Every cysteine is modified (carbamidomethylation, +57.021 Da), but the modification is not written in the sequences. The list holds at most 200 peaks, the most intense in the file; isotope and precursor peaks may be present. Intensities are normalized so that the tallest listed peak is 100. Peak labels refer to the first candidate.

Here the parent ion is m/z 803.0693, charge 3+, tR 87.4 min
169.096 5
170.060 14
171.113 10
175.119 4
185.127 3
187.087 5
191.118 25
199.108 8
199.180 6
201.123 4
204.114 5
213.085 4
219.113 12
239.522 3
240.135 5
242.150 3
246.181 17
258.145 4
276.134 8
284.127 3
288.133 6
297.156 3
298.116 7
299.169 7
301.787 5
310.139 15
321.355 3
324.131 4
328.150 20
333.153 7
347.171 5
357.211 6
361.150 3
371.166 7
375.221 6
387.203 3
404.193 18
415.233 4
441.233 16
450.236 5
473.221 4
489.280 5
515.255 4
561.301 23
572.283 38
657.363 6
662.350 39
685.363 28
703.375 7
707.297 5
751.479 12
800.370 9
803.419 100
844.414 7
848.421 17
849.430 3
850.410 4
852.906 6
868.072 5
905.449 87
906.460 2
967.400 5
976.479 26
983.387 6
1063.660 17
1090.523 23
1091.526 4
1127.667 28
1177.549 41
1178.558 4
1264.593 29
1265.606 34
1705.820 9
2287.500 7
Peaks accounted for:
246.181	y2
375.221	y3
561.301	y4
662.350	y5
848.421	y6
905.449	y7
976.479	y8
1090.523	y9
1177.549	y10
1264.593	y11
852.906	y15++
219.113	b2
347.171	b3
404.193	b4
703.375	b7
357.211	y3-H2O
844.414	y15-NH3++
685.363	b7-H2O
191.118	a2
171.113	int GL
199.108	int PT
201.123	int LS
240.135	int GLS-H2O
258.145	int GLS
276.134	int FQ
288.133	int WT
299.169	int QGL
310.139	int PTE-H2O
328.150	int PTE
333.153	int FQG
441.233	int PTEL
849.430	y6 isotope
1091.526	y9 isotope
1178.558	y10 isotope
1265.606	y11 isotope
Sequence: AFQGLSVPTELSSNAGWTWEVK (prob. 0.99)
Chemical formula: C110H163N27O34 | Error: +0.2 ppm | Backbone bonds with an ion: 14 of 21 | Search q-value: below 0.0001 | From protein: RmlD-like substrate binding domain-containing protein (SMACR_03246, A0A8S8ZUG2) | Protein positions: 97-118 | Species: Sordaria macrospora | Observed mass: 2406.186 Da | Residues the ladder does not order: A1-F2, L5-V7, P8-L11, V21-K22

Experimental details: The specimen is from Sordaria macrospora. Conditions of this sample: strain: R19027 (wild type); genotype: wild type; genome: PRJNA391581; material: mycelium; time: 7 days; medium: BMM liquid medium; method: trypsin digestion, pH 8. Proteins were subjected to digestion with trypsin.